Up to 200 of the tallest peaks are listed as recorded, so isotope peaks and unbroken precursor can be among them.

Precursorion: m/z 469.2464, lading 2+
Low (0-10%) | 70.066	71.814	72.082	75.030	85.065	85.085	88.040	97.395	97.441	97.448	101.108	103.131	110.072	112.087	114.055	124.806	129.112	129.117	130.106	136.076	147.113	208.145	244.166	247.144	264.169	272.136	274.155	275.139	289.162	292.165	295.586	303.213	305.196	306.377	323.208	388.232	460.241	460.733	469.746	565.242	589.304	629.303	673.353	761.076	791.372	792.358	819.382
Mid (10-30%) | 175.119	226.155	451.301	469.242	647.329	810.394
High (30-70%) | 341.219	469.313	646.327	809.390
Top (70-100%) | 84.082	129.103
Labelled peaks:
- imm. V, 72.082
- imm. K-NH3, 84.082
- imm. K-NH3 13C, 85.085
- a(1), 101.108
- imm. R-NH3, 112.087
- imm. R, 129.112
- imm. Y, 136.076
- y(1), 175.119
- a(2), 264.169
- y(2)-NH3, 272.136
- b(2)-H2O, 274.155
- b(2)-NH3, 275.139
- y(2), 289.162
- b(2), 292.165
- y(3), 388.232
- prec-H2O(2+), 460.241
- prec-NH3(2+), 460.733
- prec(2+), 469.242
- prec(2+) 13C, 469.746
- y(5), 589.304
- y(6)-NH3, 629.303
- y(6), 646.327
- y(6) 13C, 647.329
- y(7)-H2O, 791.372
- y(7)-NH3, 792.358
- y(7), 809.390
- y(7) 13C, 810.394
Matches:
1) KYGSNVNR (99%)
Modified residues: none
Formula: C39H64N14O13
Monoisotopic mass: 936.4777 Da
Precursor error: +0.6 ppm
Share of listed intensity explained: 54%
Bonds covered: 6 of 7
Source protein: Neurabin-1 (Ppp1r9a, H3BJD6)
Protein positions: 58-65
Organism: Mus musculus

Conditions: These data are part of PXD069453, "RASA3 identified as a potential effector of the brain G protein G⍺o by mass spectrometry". Organism of origin: Mus musculus. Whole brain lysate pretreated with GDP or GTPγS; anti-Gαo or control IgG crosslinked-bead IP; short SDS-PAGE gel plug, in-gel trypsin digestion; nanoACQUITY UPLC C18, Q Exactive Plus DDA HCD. The sample: material: whole brain lysate immunoprecipitate; treatment: control IgG IP; extract: gel plug in-gel tryptic digest. The peptides come from proteins digested with trypsin. Note that the data were acquired on Q Exactive Plus with HCD fragmentation.